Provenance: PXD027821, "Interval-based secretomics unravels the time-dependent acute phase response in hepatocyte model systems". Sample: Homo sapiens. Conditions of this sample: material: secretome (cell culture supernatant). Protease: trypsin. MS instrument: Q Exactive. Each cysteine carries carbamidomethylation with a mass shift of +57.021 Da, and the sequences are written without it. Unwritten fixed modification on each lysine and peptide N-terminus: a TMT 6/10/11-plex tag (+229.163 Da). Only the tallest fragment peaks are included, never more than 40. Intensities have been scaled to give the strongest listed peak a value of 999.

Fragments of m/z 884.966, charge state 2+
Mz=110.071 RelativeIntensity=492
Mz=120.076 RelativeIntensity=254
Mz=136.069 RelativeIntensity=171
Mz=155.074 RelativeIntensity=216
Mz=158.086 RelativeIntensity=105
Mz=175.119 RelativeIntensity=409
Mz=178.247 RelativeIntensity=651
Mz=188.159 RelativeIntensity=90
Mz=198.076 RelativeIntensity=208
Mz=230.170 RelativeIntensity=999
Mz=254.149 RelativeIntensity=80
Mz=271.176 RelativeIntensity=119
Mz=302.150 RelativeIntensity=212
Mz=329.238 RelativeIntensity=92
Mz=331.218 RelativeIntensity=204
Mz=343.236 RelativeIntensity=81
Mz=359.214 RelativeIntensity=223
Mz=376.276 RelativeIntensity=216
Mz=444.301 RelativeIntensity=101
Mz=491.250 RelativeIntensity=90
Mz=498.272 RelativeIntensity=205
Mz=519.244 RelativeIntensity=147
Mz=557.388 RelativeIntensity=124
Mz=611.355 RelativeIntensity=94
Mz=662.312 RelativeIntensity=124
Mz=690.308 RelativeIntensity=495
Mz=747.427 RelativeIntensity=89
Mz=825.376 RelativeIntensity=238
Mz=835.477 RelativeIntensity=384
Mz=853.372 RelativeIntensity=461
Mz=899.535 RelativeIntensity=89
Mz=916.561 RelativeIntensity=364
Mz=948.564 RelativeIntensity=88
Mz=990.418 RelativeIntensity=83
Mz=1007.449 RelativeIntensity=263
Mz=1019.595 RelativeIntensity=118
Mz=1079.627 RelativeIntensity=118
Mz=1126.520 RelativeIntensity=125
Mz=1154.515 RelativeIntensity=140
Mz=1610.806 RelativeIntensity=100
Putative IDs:
- ECGNYPGFLTILR	confident
Mods: only the fixed ones
Elemental formula: C77[13C]4H126N19[15N]O22S
Intensity explained: 55%
Bonds covered: 7 of 12
Protein match: THO complex subunit 2 (THOC2, Q8NI27)
Protein positions: 1063-1075
Annotation:
230.170  tag ion
690.308  b(4)
853.372  b(5)
175.119  y(1)
916.561  y(8)
1007.449  b(7)
825.376  a(5)
359.214  b(1)
302.150  int(PGF)
331.218  a(1)
519.244  b(2)
1154.515  b(8)
1126.520  a(8)
662.312  a(4)
271.176  y(2)-NH3
1079.627  y(9)
491.250  a(2)
899.535  y(8)-NH3
990.418  b(7)-NH3